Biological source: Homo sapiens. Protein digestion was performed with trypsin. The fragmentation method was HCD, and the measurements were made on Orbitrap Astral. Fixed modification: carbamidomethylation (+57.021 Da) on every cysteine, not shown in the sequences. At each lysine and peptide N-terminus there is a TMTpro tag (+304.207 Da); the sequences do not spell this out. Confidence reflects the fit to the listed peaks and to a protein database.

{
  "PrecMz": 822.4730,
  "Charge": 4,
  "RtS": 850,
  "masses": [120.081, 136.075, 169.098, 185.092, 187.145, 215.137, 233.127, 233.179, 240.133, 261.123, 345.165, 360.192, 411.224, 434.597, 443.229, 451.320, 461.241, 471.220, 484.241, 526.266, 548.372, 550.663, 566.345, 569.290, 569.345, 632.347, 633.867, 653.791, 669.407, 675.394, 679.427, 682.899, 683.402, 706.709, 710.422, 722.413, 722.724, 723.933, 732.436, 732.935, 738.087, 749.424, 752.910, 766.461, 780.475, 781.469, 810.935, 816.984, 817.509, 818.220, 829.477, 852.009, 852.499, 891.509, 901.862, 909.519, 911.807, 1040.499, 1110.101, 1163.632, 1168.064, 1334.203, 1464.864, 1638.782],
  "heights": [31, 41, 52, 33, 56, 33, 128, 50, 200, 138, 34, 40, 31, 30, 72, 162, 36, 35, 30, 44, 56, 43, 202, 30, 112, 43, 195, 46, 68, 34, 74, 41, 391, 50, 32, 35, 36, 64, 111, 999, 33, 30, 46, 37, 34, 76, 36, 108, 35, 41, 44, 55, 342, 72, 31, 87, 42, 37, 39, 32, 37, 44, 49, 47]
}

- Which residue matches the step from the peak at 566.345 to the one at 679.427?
  The gap amounts to 113.082; the matching residue is leucine or isoleucine (L/I) at residue mass 113.084.

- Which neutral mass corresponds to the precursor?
  In daltons, 3285.863, from (m/z − 1.00728) × 4.

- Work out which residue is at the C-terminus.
  Lysine, symbol K.

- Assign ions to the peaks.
  Imm-Y 136.075, int PA 169.098, int TL-CO 187.145, int TL 215.137, int PY-CO 233.127, int PAA 240.133, int PY 261.123, int PYV 360.192, y1 451.320, int PYVT 461.241, y2 566.345, b4++ 569.345, b5++ 633.867, y3 679.427, b6++ 683.402, b7-H2O++ 723.933, b7++ 732.935, y4 780.475, b8++ 781.469, b9++ 816.984, p-NH3++++ 818.220, b10++ 852.499, y5-H2O 891.509, y5 909.519, b7 1464.864

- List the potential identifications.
  KWVDEVVPAAPYVTTLETLDK [confident]

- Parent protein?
  Ethanolamine-phosphate cytidylyltransferase (PCYT2, Q99447), residues 84 to 104.

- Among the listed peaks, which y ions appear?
  y1, y2, y3, y4 and y5.

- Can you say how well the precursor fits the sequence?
  Calculation gives m/z 822.4743, hence an error of -1.6 ppm.

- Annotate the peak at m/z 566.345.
  The peak at m/z 566.345 is y2: the last 2 residues (DK), charge 1+.